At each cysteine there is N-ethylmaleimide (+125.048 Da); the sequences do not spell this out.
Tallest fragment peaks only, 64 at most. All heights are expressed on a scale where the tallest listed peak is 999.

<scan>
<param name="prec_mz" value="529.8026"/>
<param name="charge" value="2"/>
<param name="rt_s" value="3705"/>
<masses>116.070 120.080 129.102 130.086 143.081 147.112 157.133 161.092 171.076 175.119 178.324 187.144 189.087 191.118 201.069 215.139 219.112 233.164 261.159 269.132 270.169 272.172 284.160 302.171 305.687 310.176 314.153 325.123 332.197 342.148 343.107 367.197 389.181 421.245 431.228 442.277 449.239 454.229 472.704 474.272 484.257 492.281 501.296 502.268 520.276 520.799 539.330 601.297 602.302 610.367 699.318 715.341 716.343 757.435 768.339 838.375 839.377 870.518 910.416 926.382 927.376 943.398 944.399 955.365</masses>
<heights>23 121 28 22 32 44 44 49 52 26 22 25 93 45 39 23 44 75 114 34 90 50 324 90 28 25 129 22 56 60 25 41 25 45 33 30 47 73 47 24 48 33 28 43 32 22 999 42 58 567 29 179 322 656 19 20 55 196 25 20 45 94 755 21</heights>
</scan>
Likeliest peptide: STLFAPGLPR, 99%
PTMs: none
Molecular formula: C49H79N13O13
Calculated monoisotopic mass: 1057.5920 Da
Error: -1.3 ppm
Matched intensity: 61%
Cleavages seen: 7 of 9
Neutral mass: 1057.591 Da
Fragment annotation:
175.119 → y1
272.172 → y2
442.277 → y4
539.330 → y5
270.169 → y5^2
610.367 → y6
305.687 → y6^2
757.435 → y7
870.518 → y8
189.087 → b2
302.171 → b3
449.239 → b4
520.276 → b5
171.076 → b2-H2O
284.160 → b3-H2O
431.228 → b4-H2O
502.268 → b5-H2O
161.092 → a2
421.245 → a4
492.281 → a5
520.799 → p-H2O^2
187.144 → int TL-CO
191.118 → int FA-CO
215.139 → int TL
219.112 → int FA
233.164 → int LF-CO
261.159 → int LF
332.197 → int LFA
120.080 → immonium F

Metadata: The study covers Yarrowia lipolytica and Rhodotorula toruloides. Protein cleavage by trypsin. MS/MS fragmentation: HCD.